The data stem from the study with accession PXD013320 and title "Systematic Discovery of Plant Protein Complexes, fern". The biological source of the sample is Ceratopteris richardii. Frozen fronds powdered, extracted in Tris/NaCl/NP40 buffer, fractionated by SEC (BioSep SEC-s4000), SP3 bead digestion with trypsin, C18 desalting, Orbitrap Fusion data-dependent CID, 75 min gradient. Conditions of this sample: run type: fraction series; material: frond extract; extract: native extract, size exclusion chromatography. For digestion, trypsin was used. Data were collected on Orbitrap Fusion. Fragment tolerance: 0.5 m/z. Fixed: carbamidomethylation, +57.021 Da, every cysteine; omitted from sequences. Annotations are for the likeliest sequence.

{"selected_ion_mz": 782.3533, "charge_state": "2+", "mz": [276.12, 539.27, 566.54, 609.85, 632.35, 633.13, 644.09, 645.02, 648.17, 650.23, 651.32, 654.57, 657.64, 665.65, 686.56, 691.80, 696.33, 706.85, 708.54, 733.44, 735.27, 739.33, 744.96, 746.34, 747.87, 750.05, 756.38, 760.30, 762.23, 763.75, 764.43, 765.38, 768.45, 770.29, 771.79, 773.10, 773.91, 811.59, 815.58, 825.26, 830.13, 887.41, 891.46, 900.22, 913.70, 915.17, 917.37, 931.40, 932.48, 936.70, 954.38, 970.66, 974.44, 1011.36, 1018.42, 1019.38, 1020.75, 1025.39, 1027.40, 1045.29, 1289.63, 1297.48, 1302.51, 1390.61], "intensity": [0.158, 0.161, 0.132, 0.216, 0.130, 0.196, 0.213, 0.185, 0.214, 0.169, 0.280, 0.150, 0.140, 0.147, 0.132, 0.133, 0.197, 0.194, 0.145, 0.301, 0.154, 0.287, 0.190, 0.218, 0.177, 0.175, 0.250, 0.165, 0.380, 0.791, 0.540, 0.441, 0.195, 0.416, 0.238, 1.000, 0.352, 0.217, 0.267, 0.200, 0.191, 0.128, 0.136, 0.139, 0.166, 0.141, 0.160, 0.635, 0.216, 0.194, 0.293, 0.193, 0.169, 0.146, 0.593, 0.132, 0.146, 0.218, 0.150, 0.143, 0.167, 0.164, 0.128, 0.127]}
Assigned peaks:
276.12 → y2 +TR
825.26 → y7
954.38 → y8 +E
1025.39 → y9 +A
651.32 → y11^2+ +FE
539.27 → b4
739.33 → b6 +AE
773.10 → prec-H2O^2+
Proposed peptides: {"VYFEAESDSM(+15.99)LTR": "90%"}
Modified residues: oxidation on M10
Molecular formula: C67H102N16O25S
Monoisotopic mass: 1562.6923 Da
Share of listed intensity explained: 17%
Bond coverage: 5 of 12
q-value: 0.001
Protein match: Fe-S metabolism associated domain-containing protein (KP509_01G029700, A0A8T2VJH3)
Protein positions: 156-168
Species: Ceratopteris richardii
Measured neutral mass: 1562.692 Da
Stretches of unproven order: V1-Y2, F3-E4, S7-L11, T12-R13